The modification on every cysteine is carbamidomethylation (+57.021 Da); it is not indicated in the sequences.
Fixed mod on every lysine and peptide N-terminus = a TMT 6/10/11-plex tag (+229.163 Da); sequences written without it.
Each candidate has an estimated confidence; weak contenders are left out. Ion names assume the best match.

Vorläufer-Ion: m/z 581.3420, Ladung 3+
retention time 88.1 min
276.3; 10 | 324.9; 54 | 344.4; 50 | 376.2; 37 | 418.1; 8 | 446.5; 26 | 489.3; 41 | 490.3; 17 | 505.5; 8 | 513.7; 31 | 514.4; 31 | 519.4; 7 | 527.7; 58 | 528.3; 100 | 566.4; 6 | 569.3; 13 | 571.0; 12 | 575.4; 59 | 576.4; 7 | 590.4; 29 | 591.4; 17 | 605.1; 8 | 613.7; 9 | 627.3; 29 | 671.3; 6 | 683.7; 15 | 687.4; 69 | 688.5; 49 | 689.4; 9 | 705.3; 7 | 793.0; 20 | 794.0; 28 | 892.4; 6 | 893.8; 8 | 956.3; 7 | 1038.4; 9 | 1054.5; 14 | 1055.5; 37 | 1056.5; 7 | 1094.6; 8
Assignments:
324.9	b3++
344.4	y4++
376.2	y1
418.1	b5++
446.5	b6++
489.3	y2
490.3	y2 isotope
527.7	b7++
590.4	y3
605.1	y9++
627.3	b9++
683.7	b10++
687.4	y4
1054.5	b7
Sequence: RFDVSGYPTLK with an M+1 precursor (good); M[Oxidation]LPVFFGESIK (speculative)
Calculated monoisotopic mass: 1739.9976 Da | Explained intensity: 47% | Bond coverage: 8 of 10 | Observed mass: 1741.004 Da (M+1 peak)

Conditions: Source species: Homo sapiens. For digestion, trypsin was used. Spectra from Orbitrap Fusion, fragmentation method CID. MS2 resolution: low (0.5 m/z tolerance).